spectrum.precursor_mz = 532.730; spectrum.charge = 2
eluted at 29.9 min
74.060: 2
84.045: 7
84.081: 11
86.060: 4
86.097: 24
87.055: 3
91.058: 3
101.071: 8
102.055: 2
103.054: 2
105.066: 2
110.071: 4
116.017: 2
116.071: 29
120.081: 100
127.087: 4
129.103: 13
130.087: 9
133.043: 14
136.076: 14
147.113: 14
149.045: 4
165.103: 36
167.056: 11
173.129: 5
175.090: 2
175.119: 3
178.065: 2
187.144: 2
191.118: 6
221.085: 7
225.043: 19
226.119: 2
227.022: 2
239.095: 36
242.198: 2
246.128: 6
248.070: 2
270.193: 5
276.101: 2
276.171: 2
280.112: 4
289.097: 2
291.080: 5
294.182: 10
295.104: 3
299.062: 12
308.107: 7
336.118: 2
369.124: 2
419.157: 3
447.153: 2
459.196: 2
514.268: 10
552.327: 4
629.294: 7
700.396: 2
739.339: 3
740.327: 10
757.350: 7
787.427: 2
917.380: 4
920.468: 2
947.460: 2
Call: FC[+57.0215]QDGYFK (confidence 0.99)
Mods: carbamidomethylation on C2 | Chemical formula: C49H65N11O14S | Matched intensity: 48% | Bond coverage: 6 of 7 | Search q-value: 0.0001 | Observed mass: 1063.445 Da | Order not shown by the fragments: G5-Y6
Labelled peaks: 84.045 [imm Q-NH3]; 84.081 [imm K-NH3]; 101.071 [imm Q]; 120.081 [imm F]; 129.103 [y1-H2O]; 130.087 [y1-NH3]; 133.043 [imm C(cam)]; 136.076 [imm Y]; 147.113 [y1]; 276.171 [y2-H2O]; 280.112 [a2]; 294.182 [y2]; 308.107 [b2]; 336.118 [DGY internal]; 459.196 [y7^2]; 514.268 [y4]; 629.294 [y5]; 739.339 [y6-H2O]; 740.327 [y6-NH3]; 757.350 [y6]; 917.380 [y7]

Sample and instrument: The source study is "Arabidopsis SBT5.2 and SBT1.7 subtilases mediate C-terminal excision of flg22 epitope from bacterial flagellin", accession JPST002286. Conditions of this sample: organism: Arabidopsis thaliana; strain: Columbia; material: submerged culture medium; genotype: wild type; medium: B5 liquid medium with 1% sucrose; extract: Lys-C/trypsin digest. The peptides come from proteins digested with trypsin. The instrument in this experiment was Q Exactive; ions were fragmented by HCD.